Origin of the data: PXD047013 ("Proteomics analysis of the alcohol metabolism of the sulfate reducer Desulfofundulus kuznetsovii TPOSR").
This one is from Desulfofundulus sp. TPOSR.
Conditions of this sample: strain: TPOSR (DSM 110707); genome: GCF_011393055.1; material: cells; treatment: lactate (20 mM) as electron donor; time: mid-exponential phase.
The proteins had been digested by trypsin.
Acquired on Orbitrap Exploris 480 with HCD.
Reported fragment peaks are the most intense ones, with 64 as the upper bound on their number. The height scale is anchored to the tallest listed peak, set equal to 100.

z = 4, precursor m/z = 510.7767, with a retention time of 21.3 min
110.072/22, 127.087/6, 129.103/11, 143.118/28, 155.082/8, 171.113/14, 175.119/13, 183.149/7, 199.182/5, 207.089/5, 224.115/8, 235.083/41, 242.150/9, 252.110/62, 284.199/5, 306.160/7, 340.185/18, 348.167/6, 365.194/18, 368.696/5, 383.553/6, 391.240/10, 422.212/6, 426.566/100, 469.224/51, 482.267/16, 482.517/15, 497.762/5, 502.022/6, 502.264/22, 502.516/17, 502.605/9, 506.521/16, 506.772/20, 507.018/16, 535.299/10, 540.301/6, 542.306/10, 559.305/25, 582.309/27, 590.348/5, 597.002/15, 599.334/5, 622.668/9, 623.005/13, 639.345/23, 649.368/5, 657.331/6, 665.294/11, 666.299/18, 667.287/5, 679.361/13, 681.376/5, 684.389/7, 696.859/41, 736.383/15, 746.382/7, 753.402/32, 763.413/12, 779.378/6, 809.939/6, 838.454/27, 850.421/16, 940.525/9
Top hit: NHLGLIDERAGKGPIYMR
Estimated probability: 99%
Mods: none
Calculated monoisotopic mass: 2039.0735 Da
Error: +2.1 ppm
Bonds covered: 14 of 17
Measured neutral mass: 2039.078 Da
Stretches of unproven order: R9-K12
Assigned peaks:
y11^3+	426.566
b2	252.110
y3	469.224
b2-NH3	235.083
y12^2+	696.859
y13^2+	753.402
internal-LG-CO	143.118
y4	582.309
y15^2+	838.454
y15^3+	559.305
y11^2+	639.345
imm(H)	110.072
p-NH3^4+ M+1	506.772
b3	365.194
y5^2+	340.185
p-NH3^4+ M+2	507.018
y17^4+	482.267
p-NH3^4+	506.521
y6	736.383
y17^4+ M+1	482.517
y16^3+	597.002
internal-LG	171.113
y5	679.361
b17^3+ M+1	623.005
y1	175.119
b7	763.413
b5	535.299
b17^3+	622.668
y13^3+	502.605
internal-GP	155.082
a2	224.115
b7-NH3	746.382
y2	306.160
y10^3+	383.553
b4	422.212
y14^2+	809.939
internal-GP-CO	127.087
y14^3+	540.301
b3-NH3	348.167
y6^2+	368.696
b13^2+	681.376
internal-LGL	284.199